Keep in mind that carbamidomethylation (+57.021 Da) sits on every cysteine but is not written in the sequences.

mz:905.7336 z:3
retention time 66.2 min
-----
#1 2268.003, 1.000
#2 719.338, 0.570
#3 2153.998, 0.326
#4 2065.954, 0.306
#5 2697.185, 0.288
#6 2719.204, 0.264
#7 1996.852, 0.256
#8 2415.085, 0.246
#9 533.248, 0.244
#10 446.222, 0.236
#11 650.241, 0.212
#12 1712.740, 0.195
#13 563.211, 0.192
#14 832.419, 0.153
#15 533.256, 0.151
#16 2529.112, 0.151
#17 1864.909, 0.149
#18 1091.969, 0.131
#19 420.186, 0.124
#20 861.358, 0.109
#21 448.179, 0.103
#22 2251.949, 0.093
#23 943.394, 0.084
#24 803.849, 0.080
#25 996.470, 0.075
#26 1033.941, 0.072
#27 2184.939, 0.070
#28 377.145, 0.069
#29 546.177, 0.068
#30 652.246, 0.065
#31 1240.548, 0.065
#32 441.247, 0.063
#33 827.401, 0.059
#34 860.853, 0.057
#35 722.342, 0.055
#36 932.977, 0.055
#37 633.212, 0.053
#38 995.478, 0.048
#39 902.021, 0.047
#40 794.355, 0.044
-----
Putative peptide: GENFDSPQKPFGGDEDYIWSPDSK
Est. probability: 0.90
Mods: none | Chemical formula: C121H167N29O43 | Precursor error: +0.6 ppm
Explained peaks: {"377.145": "internal NFD", "420.186": "a4", "441.247": "internal SPQK", "446.222": "y4", "448.179": "b4", "533.256": "y5", "546.177": "b5-NH3", "563.211": "b5", "633.212": "b6-NH3", "650.241": "b6", "719.338": "y6", "832.419": "y7", "860.853": "b16²⁺", "861.358": "b16²⁺ iso1", "995.478": "y8", "1091.969": "b19²⁺", "1712.740": "y15", "1996.852": "b18", "2065.954": "y18", "2251.949": "b20-H2O", "2268.003": "y20", "2415.085": "y21", "2529.112": "y22"}

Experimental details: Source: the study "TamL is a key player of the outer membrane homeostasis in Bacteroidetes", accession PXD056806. The sample was taken from Flavobacterium johnsoniae. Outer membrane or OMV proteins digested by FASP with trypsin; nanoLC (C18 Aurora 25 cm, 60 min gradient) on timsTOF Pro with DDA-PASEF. Protease used: trypsin. The instrument was timsTOF Pro.